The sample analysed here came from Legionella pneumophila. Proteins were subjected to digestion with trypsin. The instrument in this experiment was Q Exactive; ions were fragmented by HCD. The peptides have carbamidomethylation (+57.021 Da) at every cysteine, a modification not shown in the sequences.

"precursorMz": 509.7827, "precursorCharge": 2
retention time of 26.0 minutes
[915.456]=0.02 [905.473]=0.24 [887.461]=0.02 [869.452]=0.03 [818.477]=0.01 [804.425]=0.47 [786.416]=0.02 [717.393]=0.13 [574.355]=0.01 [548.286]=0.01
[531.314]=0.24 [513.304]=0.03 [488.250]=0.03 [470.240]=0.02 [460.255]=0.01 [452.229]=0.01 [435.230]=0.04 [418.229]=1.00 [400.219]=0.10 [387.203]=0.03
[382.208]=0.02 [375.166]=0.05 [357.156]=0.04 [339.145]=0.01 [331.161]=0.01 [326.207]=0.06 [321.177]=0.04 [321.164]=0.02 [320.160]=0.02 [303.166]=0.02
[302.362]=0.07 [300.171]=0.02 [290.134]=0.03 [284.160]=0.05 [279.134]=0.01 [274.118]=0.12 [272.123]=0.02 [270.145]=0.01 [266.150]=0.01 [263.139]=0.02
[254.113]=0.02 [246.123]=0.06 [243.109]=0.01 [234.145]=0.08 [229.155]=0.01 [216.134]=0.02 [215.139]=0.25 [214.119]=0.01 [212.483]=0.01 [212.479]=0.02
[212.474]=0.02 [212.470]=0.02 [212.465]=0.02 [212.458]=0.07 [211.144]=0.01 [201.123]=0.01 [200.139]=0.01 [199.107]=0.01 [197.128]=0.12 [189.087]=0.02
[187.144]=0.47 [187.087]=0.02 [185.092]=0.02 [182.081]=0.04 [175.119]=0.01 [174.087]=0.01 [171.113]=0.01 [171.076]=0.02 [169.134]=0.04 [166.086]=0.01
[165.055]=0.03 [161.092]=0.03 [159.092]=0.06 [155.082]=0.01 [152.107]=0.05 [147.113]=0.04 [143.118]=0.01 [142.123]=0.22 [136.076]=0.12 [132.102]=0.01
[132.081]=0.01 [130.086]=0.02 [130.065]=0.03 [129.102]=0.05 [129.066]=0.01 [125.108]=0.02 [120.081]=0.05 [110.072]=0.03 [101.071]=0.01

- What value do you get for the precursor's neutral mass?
  Multiplying (m/z − 1.00728) by 2 gives a neutral mass of 1017.551 Da.

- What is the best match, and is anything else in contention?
  * ITSWLPSSK (99%)

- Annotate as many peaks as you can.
  y4 418.229
a2 187.144
y7 804.425
b2 215.139
y8 905.473
y5 531.314
y6 717.393
SW internal 274.118
b2-H2O 197.128
y4-H2O 400.219
y2 234.145
immonium W 159.092
SW-CO internal 246.123
b3-H2O 284.160
TSW internal 375.166
y1-H2O 129.102
y1 147.113
y3 321.177
TSW-H2O internal 357.156
SWL internal 387.203
y5-H2O 513.304
b4 488.250
TS-CO internal 161.092
TS internal 189.087
y8-H2O 887.461
PSS-H2O internal 254.113
y2-H2O 216.134
PSS internal 272.123
y3-H2O 303.166
WL internal 300.171
y7-H2O 786.416
TS-H2O internal 171.076
y1-NH3 130.086
PS internal 185.092
b4-H2O 470.240
a4 460.255
LP internal 211.144